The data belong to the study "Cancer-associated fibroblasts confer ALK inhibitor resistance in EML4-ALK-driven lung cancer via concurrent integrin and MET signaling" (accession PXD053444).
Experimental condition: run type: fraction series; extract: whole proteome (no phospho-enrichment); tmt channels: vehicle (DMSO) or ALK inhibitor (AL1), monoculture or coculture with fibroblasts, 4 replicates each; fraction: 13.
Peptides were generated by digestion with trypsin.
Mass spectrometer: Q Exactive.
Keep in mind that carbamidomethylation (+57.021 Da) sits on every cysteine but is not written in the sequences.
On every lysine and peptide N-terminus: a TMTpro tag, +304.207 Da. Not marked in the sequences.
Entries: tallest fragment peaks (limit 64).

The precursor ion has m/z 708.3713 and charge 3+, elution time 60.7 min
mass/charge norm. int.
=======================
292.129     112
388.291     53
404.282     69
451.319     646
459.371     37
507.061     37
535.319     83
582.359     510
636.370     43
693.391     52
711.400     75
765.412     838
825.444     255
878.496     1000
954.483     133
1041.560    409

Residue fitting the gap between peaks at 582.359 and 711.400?
The gap is 129.041, which matches glutamate (E), residue mass 129.043.

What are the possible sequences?
VMTELYQENEMK (high)

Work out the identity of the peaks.
451.319 -> y1+ | 582.359 -> y2+ | 711.400 -> y3+ | 825.444 -> y4+ | 954.483 -> y5+ | 404.282 -> b1+ | 535.319 -> b2+ | 636.370 -> b3+ | 765.412 -> b4+ | 878.496 -> b5+ | 1041.560 -> b6+ | 693.391 -> y3-H2O+ | 292.129 -> int(YQ)

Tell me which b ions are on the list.
b1, b2, b3, b4, b5 and b6.

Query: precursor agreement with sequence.
From the calculated m/z, 708.3718, an error of -0.7 ppm follows.

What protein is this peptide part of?
Melanoma inhibitory activity protein 2 (MIA2, Q96PC5), residues 992 to 1003 (other genes whose proteins hold it: 1).